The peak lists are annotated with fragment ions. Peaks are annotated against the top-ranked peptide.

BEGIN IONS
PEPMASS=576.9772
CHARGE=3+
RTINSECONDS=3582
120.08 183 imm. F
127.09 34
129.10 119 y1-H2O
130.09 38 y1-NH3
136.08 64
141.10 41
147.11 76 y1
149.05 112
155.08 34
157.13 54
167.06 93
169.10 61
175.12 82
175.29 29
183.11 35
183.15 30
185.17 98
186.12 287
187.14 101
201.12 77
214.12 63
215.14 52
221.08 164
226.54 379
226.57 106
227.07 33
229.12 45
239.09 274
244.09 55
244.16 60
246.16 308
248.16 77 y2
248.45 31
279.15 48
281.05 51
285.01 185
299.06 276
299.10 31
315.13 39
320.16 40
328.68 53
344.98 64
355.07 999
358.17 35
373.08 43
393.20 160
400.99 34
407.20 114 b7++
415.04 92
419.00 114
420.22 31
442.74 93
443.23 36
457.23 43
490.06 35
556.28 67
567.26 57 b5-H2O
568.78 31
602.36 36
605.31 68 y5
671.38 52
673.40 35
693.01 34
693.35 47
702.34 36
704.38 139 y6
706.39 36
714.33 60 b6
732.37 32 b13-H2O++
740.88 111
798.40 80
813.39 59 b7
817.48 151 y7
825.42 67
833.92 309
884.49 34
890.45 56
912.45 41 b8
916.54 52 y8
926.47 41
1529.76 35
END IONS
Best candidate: HGDKFEVVIVEDITK (0.90)
Modified residues: none
Molecular formula: C78H125N19O25
Error: +0.2 ppm
Cleavages seen: 7 of 14
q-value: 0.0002
Neutral mass: 1727.910 Da

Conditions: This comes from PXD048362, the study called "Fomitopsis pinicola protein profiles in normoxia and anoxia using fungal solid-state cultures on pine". Derived from Fomitopsis pinicola. Digestion of the proteins employed trypsin. What were the spectra measured on? Orbitrap Exploris 480.